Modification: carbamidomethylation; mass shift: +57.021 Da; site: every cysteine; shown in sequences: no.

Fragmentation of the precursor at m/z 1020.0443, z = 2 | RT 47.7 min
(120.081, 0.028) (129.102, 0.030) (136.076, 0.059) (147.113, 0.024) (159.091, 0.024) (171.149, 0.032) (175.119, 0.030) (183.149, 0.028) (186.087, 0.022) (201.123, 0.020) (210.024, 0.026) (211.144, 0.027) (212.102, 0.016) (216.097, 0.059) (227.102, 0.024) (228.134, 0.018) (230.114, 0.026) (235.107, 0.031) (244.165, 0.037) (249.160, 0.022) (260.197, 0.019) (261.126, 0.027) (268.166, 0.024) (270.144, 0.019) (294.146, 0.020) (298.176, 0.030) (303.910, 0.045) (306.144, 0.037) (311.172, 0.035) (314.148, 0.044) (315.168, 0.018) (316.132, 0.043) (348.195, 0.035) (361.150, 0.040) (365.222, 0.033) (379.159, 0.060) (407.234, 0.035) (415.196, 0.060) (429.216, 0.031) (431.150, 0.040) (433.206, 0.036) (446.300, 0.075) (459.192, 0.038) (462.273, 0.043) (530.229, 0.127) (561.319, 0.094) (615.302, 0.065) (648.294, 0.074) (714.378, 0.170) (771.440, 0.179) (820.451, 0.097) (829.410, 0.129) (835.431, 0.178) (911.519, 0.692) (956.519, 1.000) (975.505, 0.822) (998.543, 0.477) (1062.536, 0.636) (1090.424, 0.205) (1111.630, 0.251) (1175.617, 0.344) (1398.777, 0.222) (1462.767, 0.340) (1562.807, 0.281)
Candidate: VVSQYSSLLSPM[+15.9949]AVDSVLK
How sure: 90%
Alternative assignments: n/a
PTMs: oxidation on M12 | Molecular formula: C90H151N21O30S | Calculated monoisotopic mass: 2038.0656 Da | Mass error: +4.1 ppm | Matched intensity: 47% | Neutral mass: 2038.074 Da | Order taken from the database: V1-Y5, S6-L8, P11-V14, S16-V17
What each peak is: 975.505 is y(9); 1062.536 is y(10); 998.543 is y(10)-CH4SO; 1175.617 is y(11); 1462.767 is y(14); 1111.630 is y(11)-CH4SO; 1398.777 is y(14)-CH4SO; 561.319 is y(5); 446.300 is y(4); 415.196 is PM[+15.9949]AV internal; 379.159 is SQY internal; 136.076 is Y immonium; 316.132 is PM[+15.9949]A internal; 361.150 is SQY-H2O internal; 171.149 is a(2); 129.102 is y(1)-H2O; 147.113 is y(1); 268.166 is b(3)-H2O; 260.197 is y(2)

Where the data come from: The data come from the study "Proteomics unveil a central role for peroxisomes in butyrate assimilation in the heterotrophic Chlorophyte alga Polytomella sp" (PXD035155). This sample is of Polytomella sp. SAG 198.80 origin. Experimental condition: strain: SAG 198.80; material: cells; medium: HAP medium with acetate (1 gC/L); time: exponential growth phase. Proteins were cut into peptides with trypsin. The data come from Q Exactive HF.